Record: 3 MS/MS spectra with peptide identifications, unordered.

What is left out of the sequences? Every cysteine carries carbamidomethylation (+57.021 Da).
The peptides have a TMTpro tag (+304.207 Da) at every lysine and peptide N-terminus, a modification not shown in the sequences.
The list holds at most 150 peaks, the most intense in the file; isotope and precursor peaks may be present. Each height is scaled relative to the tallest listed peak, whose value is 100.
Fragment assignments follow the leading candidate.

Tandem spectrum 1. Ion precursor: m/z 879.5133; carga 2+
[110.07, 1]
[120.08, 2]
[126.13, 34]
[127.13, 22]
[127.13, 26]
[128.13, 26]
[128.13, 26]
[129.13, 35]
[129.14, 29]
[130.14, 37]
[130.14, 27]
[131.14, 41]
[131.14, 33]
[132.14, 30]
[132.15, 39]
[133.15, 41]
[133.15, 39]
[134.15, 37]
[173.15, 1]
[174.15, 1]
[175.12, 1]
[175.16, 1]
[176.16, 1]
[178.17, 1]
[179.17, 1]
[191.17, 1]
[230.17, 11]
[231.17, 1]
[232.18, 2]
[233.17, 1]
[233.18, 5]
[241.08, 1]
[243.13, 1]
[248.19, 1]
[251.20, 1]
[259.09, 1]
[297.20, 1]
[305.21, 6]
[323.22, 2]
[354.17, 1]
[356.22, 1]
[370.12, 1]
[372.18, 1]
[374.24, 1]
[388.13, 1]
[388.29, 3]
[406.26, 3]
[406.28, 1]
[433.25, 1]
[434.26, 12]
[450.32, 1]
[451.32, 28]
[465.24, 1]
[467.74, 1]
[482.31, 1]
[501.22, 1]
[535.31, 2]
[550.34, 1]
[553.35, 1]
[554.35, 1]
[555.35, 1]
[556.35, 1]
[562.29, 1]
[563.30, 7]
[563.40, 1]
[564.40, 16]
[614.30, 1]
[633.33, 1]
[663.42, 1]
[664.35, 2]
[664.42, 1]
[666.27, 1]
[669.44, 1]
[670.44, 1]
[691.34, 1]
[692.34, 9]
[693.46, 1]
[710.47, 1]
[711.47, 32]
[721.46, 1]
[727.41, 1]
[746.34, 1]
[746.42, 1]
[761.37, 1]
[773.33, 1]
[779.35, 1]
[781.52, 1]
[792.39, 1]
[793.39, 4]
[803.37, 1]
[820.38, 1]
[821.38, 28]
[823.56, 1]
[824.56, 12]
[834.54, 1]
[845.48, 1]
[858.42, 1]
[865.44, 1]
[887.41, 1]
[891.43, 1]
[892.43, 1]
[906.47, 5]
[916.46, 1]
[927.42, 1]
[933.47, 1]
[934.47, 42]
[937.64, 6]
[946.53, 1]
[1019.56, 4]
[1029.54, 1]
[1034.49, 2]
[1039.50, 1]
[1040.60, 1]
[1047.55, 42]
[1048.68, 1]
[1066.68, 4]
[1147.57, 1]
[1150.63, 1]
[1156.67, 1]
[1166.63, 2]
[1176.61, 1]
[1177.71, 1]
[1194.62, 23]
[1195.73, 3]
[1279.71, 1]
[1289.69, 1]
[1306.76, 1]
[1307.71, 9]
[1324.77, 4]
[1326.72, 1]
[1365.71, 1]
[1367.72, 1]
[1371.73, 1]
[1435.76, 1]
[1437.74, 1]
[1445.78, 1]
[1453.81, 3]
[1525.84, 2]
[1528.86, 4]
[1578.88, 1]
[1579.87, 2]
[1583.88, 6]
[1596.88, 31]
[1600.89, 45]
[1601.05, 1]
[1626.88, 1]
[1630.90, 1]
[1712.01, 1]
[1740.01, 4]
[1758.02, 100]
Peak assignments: 451.32 (y1); 564.40 (y2); 711.47 (y3); 824.56 (y4); 937.64 (y5); 1066.68 (y6); 1195.73 (y7); 1324.77 (y8); 434.26 (b1); 563.30 (b2); 692.34 (b3); 821.38 (b4); 934.47 (b5); 1047.55 (b6); 1194.62 (b7); 1307.71 (b8); 693.46 (y3-H2O); 1048.68 (y6-H2O); 1177.71 (y7-H2O); 1306.76 (y8-H2O); 803.37 (b4-H2O); 916.46 (b5-H2O); 1029.54 (b6-H2O); 1176.61 (b7-H2O); 1289.69 (b8-H2O); 406.26 (a1); 535.31 (a2); 664.35 (a3); 793.39 (a4); 906.47 (a5); 1019.56 (a6); 1166.63 (a7); 1279.71 (a8); 1758.02 (precursor); 241.08 (int. EE-H2O); 243.13 (int. EL); 259.09 (int. EE); 354.17 (int. EEL-H2O); 356.22 (int. ELI); 370.12 (int. EEE-H2O); 372.18 (int. EEL); 374.24 (int. LIF); 388.13 (int. EEE); 501.22 (int. EEEL); 120.08 (imm(F)); 305.21 (whole tag); 126.13 (reporter ion); 127.13 (reporter ion); 127.13 (reporter ion); 128.13 (reporter ion); 128.13 (reporter ion); 129.13 (reporter ion); 129.14 (reporter ion); 130.14 (reporter ion); 130.14 (reporter ion); 131.14 (reporter ion); 131.14 (reporter ion); 132.14 (reporter ion); 132.15 (reporter ion); 133.15 (reporter ion); 133.15 (reporter ion); 134.15 (reporter ion)
Best hit: EEEELIFLK, confident, 99%
Formula: C69[13C]14H134N12[15N]4O24
Explained intensity: 86%
Measured neutral mass: 1757.012 Da

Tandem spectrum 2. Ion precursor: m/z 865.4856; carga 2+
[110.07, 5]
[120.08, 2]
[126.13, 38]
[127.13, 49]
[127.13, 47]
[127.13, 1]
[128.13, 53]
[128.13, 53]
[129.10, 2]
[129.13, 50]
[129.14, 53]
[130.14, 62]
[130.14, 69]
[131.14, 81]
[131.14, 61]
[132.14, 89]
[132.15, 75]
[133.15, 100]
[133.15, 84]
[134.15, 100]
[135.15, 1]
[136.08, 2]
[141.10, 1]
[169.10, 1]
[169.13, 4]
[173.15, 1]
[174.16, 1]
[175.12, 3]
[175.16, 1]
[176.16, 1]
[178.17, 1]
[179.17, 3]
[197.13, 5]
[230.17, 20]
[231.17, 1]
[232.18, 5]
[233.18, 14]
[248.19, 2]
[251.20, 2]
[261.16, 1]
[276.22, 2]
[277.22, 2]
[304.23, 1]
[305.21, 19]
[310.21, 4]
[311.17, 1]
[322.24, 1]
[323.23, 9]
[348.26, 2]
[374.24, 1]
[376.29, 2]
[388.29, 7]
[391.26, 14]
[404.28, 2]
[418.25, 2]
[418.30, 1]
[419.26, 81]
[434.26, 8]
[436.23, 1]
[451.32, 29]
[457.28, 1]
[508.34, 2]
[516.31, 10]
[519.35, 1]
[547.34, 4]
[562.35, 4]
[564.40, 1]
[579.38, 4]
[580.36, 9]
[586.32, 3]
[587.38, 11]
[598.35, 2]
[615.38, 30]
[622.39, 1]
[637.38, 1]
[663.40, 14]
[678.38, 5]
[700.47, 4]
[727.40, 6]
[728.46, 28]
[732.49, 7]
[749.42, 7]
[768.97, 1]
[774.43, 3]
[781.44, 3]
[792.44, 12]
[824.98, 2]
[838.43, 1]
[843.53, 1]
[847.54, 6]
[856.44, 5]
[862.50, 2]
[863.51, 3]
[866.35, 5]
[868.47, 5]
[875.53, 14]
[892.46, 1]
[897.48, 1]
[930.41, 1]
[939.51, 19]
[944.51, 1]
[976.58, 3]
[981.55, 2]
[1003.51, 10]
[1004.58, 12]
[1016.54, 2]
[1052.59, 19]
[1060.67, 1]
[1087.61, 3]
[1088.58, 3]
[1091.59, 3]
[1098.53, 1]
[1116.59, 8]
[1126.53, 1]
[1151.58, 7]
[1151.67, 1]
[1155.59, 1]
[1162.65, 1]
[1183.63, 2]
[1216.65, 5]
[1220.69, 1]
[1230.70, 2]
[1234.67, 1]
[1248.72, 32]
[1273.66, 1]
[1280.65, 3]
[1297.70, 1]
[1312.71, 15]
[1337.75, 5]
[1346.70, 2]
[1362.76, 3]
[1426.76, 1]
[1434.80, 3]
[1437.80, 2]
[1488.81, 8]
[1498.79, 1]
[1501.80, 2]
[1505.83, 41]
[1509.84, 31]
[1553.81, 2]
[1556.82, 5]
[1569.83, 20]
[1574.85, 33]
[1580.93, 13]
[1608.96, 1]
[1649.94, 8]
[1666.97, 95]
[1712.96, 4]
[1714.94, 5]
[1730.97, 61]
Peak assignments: 451.32 (y1); 579.38 (y2); 781.44 (y4); 868.47 (y5); 981.55 (y6); 1052.59 (y7); 1183.63 (y8); 434.26 (b1); 547.34 (b2); 678.38 (b3); 749.42 (b4); 862.50 (b5); 562.35 (y2-NH3); 519.35 (a2); 305.21 (whole tag); 126.13 (reporter ion); 127.13 (reporter ion); 127.13 (reporter ion); 127.13 (reporter ion); 128.13 (reporter ion); 128.13 (reporter ion); 129.13 (reporter ion); 129.14 (reporter ion); 130.14 (reporter ion); 130.14 (reporter ion); 131.14 (reporter ion); 131.14 (reporter ion); 132.14 (reporter ion); 132.15 (reporter ion); 133.15 (reporter ion); 133.15 (reporter ion); 134.15 (reporter ion); 135.15 (reporter ion)
Best hit: ELMALSSDQK, fairly confident, 90%
Formula: C62[13C]14H130N14[15N]4O24S
Explained intensity: 57%
Measured neutral mass: 1728.957 Da

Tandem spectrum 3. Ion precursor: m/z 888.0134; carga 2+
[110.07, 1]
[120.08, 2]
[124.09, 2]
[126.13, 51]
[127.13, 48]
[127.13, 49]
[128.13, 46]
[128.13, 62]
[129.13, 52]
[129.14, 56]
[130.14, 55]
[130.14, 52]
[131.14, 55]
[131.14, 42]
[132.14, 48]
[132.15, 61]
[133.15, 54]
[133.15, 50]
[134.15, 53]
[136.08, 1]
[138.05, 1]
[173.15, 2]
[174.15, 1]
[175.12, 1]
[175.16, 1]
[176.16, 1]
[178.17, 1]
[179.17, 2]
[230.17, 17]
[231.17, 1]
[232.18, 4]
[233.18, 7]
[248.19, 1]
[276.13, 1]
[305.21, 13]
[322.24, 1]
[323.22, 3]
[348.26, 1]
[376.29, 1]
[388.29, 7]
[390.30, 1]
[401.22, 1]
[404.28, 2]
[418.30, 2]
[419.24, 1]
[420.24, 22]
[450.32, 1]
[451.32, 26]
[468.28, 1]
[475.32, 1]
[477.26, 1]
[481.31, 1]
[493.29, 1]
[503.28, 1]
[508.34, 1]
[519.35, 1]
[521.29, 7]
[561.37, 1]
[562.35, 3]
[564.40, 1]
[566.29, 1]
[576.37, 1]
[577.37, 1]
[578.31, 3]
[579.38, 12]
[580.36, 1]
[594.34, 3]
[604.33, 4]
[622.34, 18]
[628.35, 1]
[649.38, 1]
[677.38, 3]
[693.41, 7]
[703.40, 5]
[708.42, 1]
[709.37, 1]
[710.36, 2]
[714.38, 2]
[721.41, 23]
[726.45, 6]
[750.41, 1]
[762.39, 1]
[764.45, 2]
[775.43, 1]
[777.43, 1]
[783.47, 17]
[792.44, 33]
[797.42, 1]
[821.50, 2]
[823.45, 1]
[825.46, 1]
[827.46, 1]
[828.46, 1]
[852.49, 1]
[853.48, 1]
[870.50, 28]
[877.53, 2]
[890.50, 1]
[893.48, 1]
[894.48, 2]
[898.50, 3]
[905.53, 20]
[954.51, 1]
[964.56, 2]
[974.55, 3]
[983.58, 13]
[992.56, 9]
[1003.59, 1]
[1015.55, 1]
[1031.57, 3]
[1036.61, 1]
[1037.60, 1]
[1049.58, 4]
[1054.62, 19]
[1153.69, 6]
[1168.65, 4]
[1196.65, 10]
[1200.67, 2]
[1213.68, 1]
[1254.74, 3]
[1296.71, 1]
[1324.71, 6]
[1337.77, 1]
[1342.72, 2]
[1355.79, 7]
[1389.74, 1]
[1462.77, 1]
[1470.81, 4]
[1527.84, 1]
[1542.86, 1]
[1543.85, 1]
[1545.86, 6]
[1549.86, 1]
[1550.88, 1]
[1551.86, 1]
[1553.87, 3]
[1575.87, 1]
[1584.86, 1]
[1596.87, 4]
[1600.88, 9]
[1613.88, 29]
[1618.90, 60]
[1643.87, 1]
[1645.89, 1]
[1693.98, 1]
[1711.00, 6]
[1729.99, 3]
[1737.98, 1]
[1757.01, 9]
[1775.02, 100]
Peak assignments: 451.32 (y1); 579.38 (y2); 726.45 (y3); 783.47 (y4); 870.50 (y5); 983.58 (y6); 1054.62 (y7); 1153.69 (y8); 1254.74 (y9); 1355.79 (y10); 420.24 (b1); 521.29 (b2); 622.34 (b3); 721.41 (b4); 792.44 (b5); 905.53 (b6); 992.56 (b7); 1049.58 (b8); 1196.65 (b9); 1324.71 (b10); 561.37 (y2-H2O); 562.35 (y2-NH3); 852.49 (y5-H2O); 853.48 (y5-NH3); 1036.61 (y7-H2O); 1037.60 (y7-NH3); 1337.77 (y10-H2O); 503.28 (b2-H2O); 604.33 (b3-H2O); 703.40 (b4-H2O); 974.55 (b7-H2O); 1031.57 (b8-H2O); 493.29 (a2); 594.34 (a3); 693.41 (a4); 764.45 (a5); 877.53 (a6); 964.56 (a7); 1168.65 (a9); 1296.71 (a10); 1775.02 (precursor); 276.13 (int. FQ); 120.08 (imm(F)); 305.21 (whole tag); 126.13 (reporter ion); 127.13 (reporter ion); 127.13 (reporter ion); 128.13 (reporter ion); 128.13 (reporter ion); 129.13 (reporter ion); 129.14 (reporter ion); 130.14 (reporter ion); 130.14 (reporter ion); 131.14 (reporter ion); 131.14 (reporter ion); 132.14 (reporter ion); 132.15 (reporter ion); 133.15 (reporter ion); 133.15 (reporter ion); 134.15 (reporter ion)
Best hit: DTTVALSGFQK, confident, 99%
Formula: C67[13C]14H133N15[15N]4O24
Explained intensity: 84%
Measured neutral mass: 1774.012 Da

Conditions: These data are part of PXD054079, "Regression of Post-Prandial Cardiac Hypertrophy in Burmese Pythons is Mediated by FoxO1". The sample derives from Python bivittatus. Ventricle lysed in SDS buffer, reduced/alkylated, SP3 digestion with Lys-C/trypsin, TMTpro 16-plex labelling, high-pH reversed-phase fractionation into 12 fractions, nano C18 LC on Q Exactive HF-X, HCD MS2 data-dependent top-15. The peptides result from digestion with trypsin. Instrument = Q Exactive HF-X. Fragments with a clear isotope pattern were recalculated as singly charged ions.